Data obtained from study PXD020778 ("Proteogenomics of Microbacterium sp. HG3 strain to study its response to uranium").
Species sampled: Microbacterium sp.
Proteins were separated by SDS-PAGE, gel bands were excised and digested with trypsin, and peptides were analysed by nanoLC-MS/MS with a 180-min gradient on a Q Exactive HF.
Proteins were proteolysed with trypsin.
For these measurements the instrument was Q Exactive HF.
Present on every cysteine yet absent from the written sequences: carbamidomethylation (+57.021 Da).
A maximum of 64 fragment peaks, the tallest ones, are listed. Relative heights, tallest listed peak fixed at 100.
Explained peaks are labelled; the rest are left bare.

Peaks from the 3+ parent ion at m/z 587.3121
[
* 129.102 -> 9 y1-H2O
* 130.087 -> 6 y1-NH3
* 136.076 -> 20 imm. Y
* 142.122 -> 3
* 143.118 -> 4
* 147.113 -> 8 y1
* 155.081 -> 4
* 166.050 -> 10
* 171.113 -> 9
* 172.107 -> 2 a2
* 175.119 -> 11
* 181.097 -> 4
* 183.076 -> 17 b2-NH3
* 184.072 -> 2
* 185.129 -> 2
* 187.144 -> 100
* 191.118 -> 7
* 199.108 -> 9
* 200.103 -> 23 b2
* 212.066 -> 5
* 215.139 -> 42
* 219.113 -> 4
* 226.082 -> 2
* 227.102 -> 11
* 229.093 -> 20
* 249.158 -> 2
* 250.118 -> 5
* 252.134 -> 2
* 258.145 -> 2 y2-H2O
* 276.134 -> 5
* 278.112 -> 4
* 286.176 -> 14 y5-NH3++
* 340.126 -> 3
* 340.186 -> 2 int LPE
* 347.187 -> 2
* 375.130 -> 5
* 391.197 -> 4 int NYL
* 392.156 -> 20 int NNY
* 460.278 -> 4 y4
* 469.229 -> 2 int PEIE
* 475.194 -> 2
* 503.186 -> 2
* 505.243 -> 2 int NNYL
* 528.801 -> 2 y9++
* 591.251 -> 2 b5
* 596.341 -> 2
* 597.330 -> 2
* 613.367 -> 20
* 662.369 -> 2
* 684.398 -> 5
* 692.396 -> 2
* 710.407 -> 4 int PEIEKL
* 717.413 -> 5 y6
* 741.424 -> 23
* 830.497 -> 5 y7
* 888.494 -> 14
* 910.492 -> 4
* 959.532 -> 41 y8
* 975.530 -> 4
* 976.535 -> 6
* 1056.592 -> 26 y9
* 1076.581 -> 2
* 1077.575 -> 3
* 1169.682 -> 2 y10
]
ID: AQNNYLPEIEKLAEK (0.99)
Calculated mass: 1758.9152 Da | Precursor mass error: -0.4 ppm | Share of listed intensity explained: 38% | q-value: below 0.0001 | Measured neutral mass: 1758.914 Da